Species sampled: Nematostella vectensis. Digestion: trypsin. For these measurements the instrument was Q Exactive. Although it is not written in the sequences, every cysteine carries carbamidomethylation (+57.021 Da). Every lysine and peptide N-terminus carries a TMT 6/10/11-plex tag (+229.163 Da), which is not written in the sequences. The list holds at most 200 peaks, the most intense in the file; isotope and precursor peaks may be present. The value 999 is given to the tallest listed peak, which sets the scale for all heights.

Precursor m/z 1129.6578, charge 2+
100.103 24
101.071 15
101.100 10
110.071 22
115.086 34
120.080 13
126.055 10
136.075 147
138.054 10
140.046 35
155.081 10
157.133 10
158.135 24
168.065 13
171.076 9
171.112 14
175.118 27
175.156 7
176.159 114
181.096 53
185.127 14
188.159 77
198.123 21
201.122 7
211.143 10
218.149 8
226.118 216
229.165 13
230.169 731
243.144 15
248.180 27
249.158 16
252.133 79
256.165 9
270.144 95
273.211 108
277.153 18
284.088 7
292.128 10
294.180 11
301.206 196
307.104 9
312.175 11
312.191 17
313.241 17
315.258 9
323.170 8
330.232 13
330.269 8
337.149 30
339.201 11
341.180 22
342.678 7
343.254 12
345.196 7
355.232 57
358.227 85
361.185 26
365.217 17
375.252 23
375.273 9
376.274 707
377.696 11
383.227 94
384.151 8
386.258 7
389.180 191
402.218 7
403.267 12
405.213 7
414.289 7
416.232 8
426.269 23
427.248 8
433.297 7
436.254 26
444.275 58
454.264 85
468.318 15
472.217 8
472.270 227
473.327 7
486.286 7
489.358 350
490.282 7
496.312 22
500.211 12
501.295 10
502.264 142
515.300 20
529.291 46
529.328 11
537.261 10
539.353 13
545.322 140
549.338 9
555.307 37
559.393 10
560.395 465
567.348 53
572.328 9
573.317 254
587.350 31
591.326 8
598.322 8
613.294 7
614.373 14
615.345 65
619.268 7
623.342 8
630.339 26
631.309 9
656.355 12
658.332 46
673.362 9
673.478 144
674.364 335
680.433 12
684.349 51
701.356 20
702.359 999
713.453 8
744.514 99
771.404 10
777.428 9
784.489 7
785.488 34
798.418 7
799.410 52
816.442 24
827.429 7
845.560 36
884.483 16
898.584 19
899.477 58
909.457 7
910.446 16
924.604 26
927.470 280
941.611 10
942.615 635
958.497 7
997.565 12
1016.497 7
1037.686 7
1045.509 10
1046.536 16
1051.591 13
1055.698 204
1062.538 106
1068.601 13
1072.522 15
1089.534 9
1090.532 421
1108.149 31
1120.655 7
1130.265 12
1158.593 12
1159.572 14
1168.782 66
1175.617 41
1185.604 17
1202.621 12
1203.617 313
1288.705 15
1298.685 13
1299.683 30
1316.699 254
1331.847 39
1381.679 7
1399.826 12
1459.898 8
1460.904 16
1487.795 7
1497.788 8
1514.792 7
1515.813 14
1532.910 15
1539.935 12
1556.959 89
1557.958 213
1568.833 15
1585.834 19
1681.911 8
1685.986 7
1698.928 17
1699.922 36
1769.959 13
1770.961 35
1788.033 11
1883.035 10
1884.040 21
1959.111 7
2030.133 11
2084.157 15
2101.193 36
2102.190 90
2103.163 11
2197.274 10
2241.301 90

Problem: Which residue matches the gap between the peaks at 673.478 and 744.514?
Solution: Subtraction gives 71.036, which matches the residue mass of alanine (A) (71.037).

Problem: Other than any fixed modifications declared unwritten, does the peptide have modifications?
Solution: Negative.

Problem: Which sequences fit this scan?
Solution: AGNTEPQYILPTAIAIK
Confidence: 99%

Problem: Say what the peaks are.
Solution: 376.274 y1; 489.358 y2; 560.395 y3; 673.478 y4; 744.514 y5; 845.560 y6; 942.615 y7; 1055.698 y8; 1168.782 y9; 1331.847 y10; 1459.898 y11; 1556.959 y12; 1685.986 y13; 301.206 b1; 358.227 b2; 472.270 b3; 573.317 b4; 702.359 b5; 799.410 b6; 927.470 b7; 1090.532 b8; 1203.617 b9; 1316.699 b10; 1514.792 b12; 1585.834 b13; 1698.928 b14; 1769.959 b15; 1883.035 b16; 924.604 y7-H2O; 1037.686 y8-H2O; 1539.935 y12-NH3; 454.264 b3-H2O; 555.307 b4-H2O; 684.349 b5-H2O; 909.457 b7-H2O; 910.446 b7-NH3; 1072.522 b8-H2O; 1185.604 b9-H2O; 1298.685 b10-H2O; 1299.683 b10-NH3; 273.211 a1; 330.232 a2; 444.275 a3; 545.322 a4; 674.364 a5; 899.477 a7; 1062.538 a8; 1175.617 a9; 1288.705 a10; 1120.655 p-H2O(2+); 157.133 internal-AI-CO; 185.127 internal-AI; 198.123 internal-PQ-CO; 211.143 internal-LP; 226.118 internal-PQ; 249.158 internal-YI-CO; 252.133 internal-PTA-H2O; 256.165 internal-AIA; 270.144 internal-PTA; 277.153 internal-YI; 292.128 internal-QY; 294.180 internal-LPT-H2O; 312.191 internal-LPT; 383.227 internal-LPTA; 389.180 internal-PQY; 405.213 internal-QYI; 502.264 internal-PQYI; 567.348 internal-PTAIAI; 615.345 internal-PQYIL; 101.071 imm. Q; 136.075 imm. Y; 230.169 intact tag; 1884.040 b16 13C

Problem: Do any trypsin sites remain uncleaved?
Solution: Zero missed sites.

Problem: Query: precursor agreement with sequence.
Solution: The calculated m/z equals 1129.6617; accordingly, the error equals -3.4 ppm.